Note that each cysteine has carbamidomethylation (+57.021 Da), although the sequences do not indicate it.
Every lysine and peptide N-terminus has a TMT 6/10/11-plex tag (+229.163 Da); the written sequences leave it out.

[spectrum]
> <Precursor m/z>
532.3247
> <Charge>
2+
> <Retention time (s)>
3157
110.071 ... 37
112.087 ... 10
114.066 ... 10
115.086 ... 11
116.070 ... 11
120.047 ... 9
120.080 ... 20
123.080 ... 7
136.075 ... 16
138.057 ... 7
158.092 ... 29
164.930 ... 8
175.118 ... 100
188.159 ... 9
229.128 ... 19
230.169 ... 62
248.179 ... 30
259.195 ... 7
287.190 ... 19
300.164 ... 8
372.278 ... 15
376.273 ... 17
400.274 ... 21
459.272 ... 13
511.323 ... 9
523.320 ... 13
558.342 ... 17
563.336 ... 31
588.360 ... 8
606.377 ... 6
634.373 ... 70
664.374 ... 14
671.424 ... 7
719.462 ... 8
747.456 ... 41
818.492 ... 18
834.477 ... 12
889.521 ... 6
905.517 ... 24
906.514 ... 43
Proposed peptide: GIYALAAR
Confidence in the match: 99%
PTMs: only the fixed ones; Elemental formula: C46[13C]4H83N12[15N]O12; Theoretical neutral mass: 1062.6389 Da; Matched intensity: 61%; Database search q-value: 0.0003; Taxon: Mus musculus; Neutral mass: 1062.635 Da
Fragment assignments: 175.118 y1, 664.374 y6, 287.190 b1, 400.274 b2, 563.336 b3, 634.373 b4, 747.456 b5, 818.492 b6, 158.092 y1-NH3, 229.128 y2-NH3, 300.164 y3-NH3, 259.195 a1, 372.278 a2, 606.377 a4, 719.462 a5, 523.320 precursor-H2O 2+, 112.087 Imm-R-NH3, 136.075 Imm-Y, 230.169 tag ion

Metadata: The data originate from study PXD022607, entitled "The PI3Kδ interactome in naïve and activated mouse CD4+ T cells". Sample: Mus musculus. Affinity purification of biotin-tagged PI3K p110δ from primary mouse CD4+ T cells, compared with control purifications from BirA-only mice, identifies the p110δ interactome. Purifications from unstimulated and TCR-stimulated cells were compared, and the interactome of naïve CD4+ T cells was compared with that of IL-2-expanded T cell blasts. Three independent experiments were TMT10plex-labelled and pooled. Sample conditions: material: CD4+ T cell blasts; extract: streptavidin affinity purification; mixed: p110δ-AviTag vs control pull-down, unstimulated vs TCR-stimulated. Protein digestion was performed with trypsin. The fragmentation method was HCD, and the measurements were made on Q Exactive Plus.